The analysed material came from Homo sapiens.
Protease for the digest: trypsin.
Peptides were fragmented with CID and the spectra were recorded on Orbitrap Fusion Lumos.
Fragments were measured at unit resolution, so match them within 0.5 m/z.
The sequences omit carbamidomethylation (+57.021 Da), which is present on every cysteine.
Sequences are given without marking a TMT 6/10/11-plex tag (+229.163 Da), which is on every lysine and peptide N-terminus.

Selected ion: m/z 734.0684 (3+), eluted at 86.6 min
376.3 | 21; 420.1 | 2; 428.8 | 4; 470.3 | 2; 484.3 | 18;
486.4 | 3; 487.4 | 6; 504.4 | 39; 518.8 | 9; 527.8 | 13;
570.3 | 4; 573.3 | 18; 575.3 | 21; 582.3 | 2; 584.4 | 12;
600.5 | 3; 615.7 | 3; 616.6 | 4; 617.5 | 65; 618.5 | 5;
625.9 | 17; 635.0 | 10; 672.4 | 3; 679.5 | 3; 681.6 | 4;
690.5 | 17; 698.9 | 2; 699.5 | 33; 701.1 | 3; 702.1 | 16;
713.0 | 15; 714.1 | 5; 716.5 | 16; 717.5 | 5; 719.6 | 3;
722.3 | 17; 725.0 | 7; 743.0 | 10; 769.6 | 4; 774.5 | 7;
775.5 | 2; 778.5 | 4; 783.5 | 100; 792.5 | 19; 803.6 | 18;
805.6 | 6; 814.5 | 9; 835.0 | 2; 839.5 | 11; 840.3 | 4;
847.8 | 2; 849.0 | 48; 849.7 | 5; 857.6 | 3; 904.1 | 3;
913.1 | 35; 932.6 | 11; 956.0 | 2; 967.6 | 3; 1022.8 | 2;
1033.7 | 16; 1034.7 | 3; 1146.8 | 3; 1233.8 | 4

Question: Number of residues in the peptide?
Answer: Number of residues: 15.

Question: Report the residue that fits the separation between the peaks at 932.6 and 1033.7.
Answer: Gap: 101.1 | Match: threonine (T) | Residue mass: 101.0

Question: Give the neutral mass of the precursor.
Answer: It comes to 2199.183 Da, via (m/z − 1.00728) × 3.

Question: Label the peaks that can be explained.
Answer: [(376.3, "y1"), (504.4, "y2"), (617.5, "y3"), (716.5, "y4"), (803.6, "y5"), (932.6, "y6"), (1033.7, "y7"), (1146.8, "y8"), (1233.8, "y9"), (681.6, "y10²⁺"), (814.5, "y12²⁺"), (573.3, "b3"), (839.5, "b5"), (967.6, "b6"), (484.3, "b6²⁺"), (527.8, "b7²⁺"), (584.4, "b8²⁺"), (635.0, "b9²⁺"), (699.5, "b10²⁺"), (743.0, "b11²⁺"), (792.5, "b12²⁺"), (849.0, "b13²⁺"), (913.1, "b14²⁺"), (486.4, "y2-H2O"), (487.4, "y2-NH3"), (600.5, "y3-NH3"), (518.8, "b7-H2O²⁺"), (575.3, "b8-H2O²⁺"), (625.9, "b9-H2O²⁺"), (690.5, "b10-H2O²⁺"), (783.5, "b12-H2O²⁺"), (618.5, "y3 iso1"), (717.5, "y4 iso1"), (1034.7, "y7 iso1")]

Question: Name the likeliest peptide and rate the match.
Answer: DIDEHQSLTESVLQK
Chance of being right: 99%

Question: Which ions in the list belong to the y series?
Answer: y1, y2, y3, y4, y5, y6, y7, y8, y9, y10 and y12.

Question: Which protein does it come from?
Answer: Centrosomal protein of 68 kDa (CEP68, Q76N32), residues 674 to 688.

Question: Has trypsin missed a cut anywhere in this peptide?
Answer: None present.